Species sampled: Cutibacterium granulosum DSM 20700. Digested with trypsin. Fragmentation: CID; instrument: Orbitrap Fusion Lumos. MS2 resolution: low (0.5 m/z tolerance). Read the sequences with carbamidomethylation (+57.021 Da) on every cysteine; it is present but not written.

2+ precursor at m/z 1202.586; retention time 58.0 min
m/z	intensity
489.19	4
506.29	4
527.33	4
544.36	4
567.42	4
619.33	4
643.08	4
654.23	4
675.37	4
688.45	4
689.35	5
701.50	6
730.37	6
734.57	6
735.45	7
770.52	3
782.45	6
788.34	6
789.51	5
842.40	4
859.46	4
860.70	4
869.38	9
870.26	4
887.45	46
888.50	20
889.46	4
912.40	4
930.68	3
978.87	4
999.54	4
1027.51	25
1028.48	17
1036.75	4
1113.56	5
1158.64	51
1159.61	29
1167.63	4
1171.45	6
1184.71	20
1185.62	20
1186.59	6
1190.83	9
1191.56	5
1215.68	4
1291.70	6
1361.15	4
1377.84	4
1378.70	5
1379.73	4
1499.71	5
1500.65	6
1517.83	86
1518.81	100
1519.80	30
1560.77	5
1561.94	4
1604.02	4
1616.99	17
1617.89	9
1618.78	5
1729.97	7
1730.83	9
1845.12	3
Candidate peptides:
* AKWSSDIVPETYPYLYDNSR - 0.90
Molecular formula: C110H158N26O35 | Matched intensity: 55% | Neutral mass: 2403.157 Da | Residues the ladder does not order: A1-S5, P9-E10, Y14-L15, Y16-R20
Fragment assignments:
y5 654.23
b6 675.37
b7-H2O 770.52
b7 788.34
a8 859.46
b8-H2O 869.38
b8-H2O 13C 870.26
b8 887.45
b8 13C 888.50
y7 930.68
y8 1027.51
y8 13C 1028.48
b10 1113.56
y9 1190.83
y10 1291.70
b12 1377.84
y12-H2O 1499.71
y12 1517.83
y12 13C 1518.81
y13 1616.99
y13 13C 1617.89
y14 1729.97
y15 1845.12